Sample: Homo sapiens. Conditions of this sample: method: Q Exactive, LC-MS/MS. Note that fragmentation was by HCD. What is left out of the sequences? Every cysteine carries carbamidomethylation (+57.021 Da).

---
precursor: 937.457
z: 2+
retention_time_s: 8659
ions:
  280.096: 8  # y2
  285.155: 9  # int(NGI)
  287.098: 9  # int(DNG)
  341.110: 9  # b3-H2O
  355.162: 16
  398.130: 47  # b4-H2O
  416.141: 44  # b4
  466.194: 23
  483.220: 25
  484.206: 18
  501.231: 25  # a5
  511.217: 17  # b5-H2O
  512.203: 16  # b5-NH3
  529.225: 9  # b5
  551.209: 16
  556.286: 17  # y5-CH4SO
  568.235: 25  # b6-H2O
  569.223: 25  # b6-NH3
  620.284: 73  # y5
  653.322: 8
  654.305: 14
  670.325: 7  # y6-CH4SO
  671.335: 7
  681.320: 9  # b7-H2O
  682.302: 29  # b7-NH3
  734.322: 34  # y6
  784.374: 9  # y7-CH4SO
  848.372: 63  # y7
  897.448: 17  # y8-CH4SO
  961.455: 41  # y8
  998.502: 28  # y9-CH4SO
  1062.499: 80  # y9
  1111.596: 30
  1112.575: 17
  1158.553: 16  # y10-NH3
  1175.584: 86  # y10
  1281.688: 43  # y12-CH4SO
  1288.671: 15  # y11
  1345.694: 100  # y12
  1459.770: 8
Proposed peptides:
* EDNGIGILTLNNPSRM[Oxidation]N	99%
Mods: oxidation on M16
Theoretical neutral mass: 1872.9000 Da
Backbone bonds with an ion: 10 of 16
Protein: Ethylmalonyl-CoA decarboxylase (ECHDC1, Q9NTX5)
Taxon: Homo sapiens
Order taken from the database: E1-G4, P13-R15, M16-N17